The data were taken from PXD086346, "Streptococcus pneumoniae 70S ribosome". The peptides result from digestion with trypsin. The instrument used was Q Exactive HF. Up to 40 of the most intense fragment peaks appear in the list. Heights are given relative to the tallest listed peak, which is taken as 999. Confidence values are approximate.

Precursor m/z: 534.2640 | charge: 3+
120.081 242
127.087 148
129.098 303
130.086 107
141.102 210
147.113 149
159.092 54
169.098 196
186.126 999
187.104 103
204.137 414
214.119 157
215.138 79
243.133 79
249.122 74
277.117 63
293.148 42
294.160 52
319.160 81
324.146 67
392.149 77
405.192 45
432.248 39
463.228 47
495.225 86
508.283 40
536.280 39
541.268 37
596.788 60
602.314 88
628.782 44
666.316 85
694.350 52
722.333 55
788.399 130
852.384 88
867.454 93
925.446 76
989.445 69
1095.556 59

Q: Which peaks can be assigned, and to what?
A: 147.113 y1 | 204.137 y2 | 319.160 y3 | 432.248 y4 | 666.316 y6 | 852.384 y7 | 989.445 y8 | 495.225 y8^2 | 694.350 y12^2 | 463.228 y12^3 | 214.119 b2 | 130.086 y1-17 | 187.104 y2-17 | 602.314 y6-64 | 788.399 y7-64 | 628.782 y11-18^2 | 186.126 a2 | 215.138 int. LE-28 | 243.133 int. LE | 324.146 int. HW | 159.092 imm. W

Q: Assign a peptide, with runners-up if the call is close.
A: NVLEGVHWSM[+15.9949]LDGK
Estimated confidence: 99%